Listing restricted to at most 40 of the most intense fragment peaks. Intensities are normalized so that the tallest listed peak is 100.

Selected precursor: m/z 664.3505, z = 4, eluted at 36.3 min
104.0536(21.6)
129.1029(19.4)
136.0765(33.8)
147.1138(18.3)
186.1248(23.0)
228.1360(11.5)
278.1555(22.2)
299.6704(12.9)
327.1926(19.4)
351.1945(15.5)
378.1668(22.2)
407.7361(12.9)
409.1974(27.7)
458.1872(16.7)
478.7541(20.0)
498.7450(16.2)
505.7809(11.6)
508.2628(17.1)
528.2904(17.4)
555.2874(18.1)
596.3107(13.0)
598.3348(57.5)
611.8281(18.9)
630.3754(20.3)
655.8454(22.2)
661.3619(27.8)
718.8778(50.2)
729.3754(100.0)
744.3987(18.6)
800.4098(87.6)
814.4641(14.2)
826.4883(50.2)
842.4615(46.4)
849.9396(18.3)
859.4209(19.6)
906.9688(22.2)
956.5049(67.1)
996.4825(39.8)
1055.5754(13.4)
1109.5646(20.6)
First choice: VVRQDMLNVYDVLLHDHVVMMK (prob. 99%)
Calculated monoisotopic mass: 2653.3543 Da; Error: +7.0 ppm; Cleavages seen: 16 of 21; Residues whose order the peaks leave open: V1-D5, H17-V18
Matched peaks:
ion	m/z
y1	147.11
y2	278.16
y3	409.20
y4	508.26
y6	744.40
y7	859.42
y8	996.48
y8^2	498.75
y9	1109.56
y9^2	555.29
y10^2	611.83
y11^2	661.36
y12^2	718.88
y13^2	800.41
y14^2	849.94
y15^2	906.97
b5	598.33
b5^2	299.67
b6	729.38
b7	842.46
b8	956.50
b8^2	478.75
b9	1055.58
b9^2	528.29
y1-H2O	129.10
a7	814.46
int. LN	228.14
int. VYD	378.17
imm. M	104.05
imm. Y	136.08

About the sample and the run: Sample conditions: material: cells; genotype: wild type; treatment: electron donor: ethanol; dose: 20 mM; medium: sulfate basal medium with cobalt and vitamin B12; time: mid-exponential phase. Enzyme: trypsin. Spectra from Orbitrap Exploris 480, fragmentation method HCD.